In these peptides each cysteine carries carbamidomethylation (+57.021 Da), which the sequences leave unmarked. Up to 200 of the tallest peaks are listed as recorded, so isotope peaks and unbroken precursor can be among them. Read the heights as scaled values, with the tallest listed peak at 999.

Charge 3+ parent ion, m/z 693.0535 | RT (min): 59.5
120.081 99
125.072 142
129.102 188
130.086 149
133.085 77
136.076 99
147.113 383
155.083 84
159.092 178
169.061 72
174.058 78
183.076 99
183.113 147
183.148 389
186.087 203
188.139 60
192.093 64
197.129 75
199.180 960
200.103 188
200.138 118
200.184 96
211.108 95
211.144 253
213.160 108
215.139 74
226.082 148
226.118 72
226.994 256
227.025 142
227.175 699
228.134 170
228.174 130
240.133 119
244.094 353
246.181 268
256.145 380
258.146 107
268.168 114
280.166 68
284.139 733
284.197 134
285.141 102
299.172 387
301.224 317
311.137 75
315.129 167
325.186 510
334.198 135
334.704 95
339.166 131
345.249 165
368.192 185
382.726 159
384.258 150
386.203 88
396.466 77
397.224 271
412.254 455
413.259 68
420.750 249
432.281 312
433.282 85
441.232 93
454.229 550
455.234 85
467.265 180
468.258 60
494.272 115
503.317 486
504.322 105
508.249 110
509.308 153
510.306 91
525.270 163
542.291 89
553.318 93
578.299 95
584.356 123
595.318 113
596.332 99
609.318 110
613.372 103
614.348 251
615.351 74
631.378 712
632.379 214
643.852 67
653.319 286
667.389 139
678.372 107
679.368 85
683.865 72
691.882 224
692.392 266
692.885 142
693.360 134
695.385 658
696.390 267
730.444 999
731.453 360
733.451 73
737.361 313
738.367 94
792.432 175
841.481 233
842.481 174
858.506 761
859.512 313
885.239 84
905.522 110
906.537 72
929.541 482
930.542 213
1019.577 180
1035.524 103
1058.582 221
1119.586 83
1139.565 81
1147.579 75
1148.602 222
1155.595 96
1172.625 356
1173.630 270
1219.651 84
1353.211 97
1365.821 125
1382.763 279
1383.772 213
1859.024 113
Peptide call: LLGQPWPLNEAQVQASVVK (firm)
PTMs: none | Calculated mass: 2076.1368 Da | Precursor mass error: +0.9 ppm | Explained intensity: 75% | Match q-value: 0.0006 | From protein: Treacle protein (TCOF1, Q13428) | Location: 1299-1317 | Protein's organism: Homo sapiens | Measured neutral mass: 2076.139 Da | Peptide ends: one end was not made by the enzyme | Residues the ladder does not order: none
Fragment annotation: 129.10 [y1-18] | 130.09 [y1-17] | 147.11 [y1] | 159.09 [immonium W] | 183.15 [internal PL-28] | 186.09 [internal GQ] | 199.18 [a2] | 200.10 [internal AQ] | 200.14 [internal LN-28] | 200.18 [a2+i] | 211.14 [internal PL] | 226.08 [internal NE-18] | 226.12 [internal QP] | 227.18 [b2] | 228.13 [internal LN] | 240.13 [internal ASV-18] | 244.09 [internal NE] | 246.18 [y2] | 256.15 [internal PW-28] | 258.15 [internal ASV] | 284.14 [internal PW] | 284.20 [b3] | 285.14 [internal PW+i] | 299.17 [internal LGQ] | 315.13 [internal NEA] | 325.19 [internal PLN] | 345.25 [y3] | 384.26 [a4] | 386.20 [internal VQAS] | 397.22 [internal WPL] | 412.25 [b4] | 413.26 [b4+i] | 420.75 [y8-18^2] | 432.28 [y4] | 433.28 [y4+i] | 454.23 [internal PLNE] | 455.23 [internal PLNE+i] | 494.27 [internal PWPL] | 503.32 [y5] | 504.32 [y5+i] | 509.31 [b5] | 510.31 [b5+i] | 578.30 [y11-17^2] | 613.37 [y6-18] | 614.35 [y6-17] | 615.35 [y6-17+i] | 631.38 [y6] | 632.38 [y6+i] | 653.32 [internal PLNEAQ] | 667.39 [a6] | 695.39 [b6] | 696.39 [b6+i] | 730.44 [y7] | 731.45 [y7+i] | 737.36 [internal PWPLNE] | 738.37 [internal PWPLNE+i] | 792.43 [b7] | 841.48 [y8-17] | 842.48 [y8-17+i] | 858.51 [y8] | 859.51 [y8+i] | 905.52 [b8] | 929.54 [y9] | 930.54 [y9+i] | 1058.58 [y10] | 1148.60 [b10] | 1155.60 [y11-17] | 1172.63 [y11] | 1173.63 [y11+i] | 1219.65 [b11] | 1382.76 [y13] | 1383.77 [y13+i]

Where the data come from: Sampled organism(s): Homo sapiens. Proteins were subjected to digestion with trypsin. Instrument = Orbitrap Exploris 480; fragmentation = HCD.